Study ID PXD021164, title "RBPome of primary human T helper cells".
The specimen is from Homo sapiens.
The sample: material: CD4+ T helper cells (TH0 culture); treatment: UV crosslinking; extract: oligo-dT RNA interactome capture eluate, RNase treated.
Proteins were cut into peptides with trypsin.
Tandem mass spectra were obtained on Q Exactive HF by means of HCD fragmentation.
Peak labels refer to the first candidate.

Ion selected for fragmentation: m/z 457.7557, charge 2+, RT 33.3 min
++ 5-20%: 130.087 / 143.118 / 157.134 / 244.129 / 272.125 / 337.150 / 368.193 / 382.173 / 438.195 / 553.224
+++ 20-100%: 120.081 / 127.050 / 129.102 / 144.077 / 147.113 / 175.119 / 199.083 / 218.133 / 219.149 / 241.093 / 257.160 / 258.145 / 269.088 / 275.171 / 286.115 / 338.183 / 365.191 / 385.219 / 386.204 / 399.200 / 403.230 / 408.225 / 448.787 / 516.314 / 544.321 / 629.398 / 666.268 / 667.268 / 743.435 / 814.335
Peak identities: y4 516.314 | b2 286.115 | y3-NH3 386.204 | y3-H2O 385.219 | y5 629.398 | y1 147.113 | b2-NH3 269.088 | y3 403.230 | y2-NH3 258.145 | y2 275.171 | a1 144.077 | y1-H2O 129.102 | y2-H2O 257.160 | b3 399.200 | y6 743.435 | y1-NH3 130.087 | b3-NH3 382.173
Match: [+57.0215]-NNLIQQK
Confidence in the match: favoured, 80%
Observed mass: 913.497 Da